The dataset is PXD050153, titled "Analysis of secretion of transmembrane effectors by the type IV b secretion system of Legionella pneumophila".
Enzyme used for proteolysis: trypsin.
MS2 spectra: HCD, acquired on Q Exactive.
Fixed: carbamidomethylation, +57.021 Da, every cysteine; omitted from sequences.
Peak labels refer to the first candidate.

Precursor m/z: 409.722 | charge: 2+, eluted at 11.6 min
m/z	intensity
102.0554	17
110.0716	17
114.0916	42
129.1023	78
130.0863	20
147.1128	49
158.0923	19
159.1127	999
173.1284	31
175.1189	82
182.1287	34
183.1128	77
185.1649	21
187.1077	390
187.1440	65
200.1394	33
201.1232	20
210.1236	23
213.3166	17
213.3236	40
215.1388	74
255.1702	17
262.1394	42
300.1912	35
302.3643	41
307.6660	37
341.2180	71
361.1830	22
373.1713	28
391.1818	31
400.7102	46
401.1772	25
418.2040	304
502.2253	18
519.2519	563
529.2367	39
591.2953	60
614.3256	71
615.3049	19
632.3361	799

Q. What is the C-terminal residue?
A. Arginine, written R.

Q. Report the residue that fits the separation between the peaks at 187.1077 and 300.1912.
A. It works out to 113.0835, which fits leucine or isoleucine (L/I) (residue mass 113.0841).

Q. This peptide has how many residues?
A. 8 residues.

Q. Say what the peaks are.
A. y1 = 175.1189, y3 = 361.1830, y4 = 418.2040, y5 = 519.2519, y6 = 632.3361, b2 = 187.1077, b3 = 300.1912, y1-17 = 158.0923, y4-17 = 401.1772, y5-17 = 502.2253, y6-18 = 614.3256, y6-17 = 615.3049, y6-18(2+) = 307.6660, a2 = 159.1127, int LT-28 = 187.1440, int LT = 215.1388, imm. E = 102.0554

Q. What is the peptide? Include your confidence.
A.
* SVLTGGER (prob. 99%)

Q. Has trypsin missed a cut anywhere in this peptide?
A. The peptide contains none.

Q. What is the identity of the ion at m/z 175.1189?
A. m/z 175.1189 is y1: the last residue (R), charge 1+.

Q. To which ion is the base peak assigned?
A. The ion at m/z 159.1127 is a2, corresponding to the first 2 residues (SV), charge 1+, minus CO.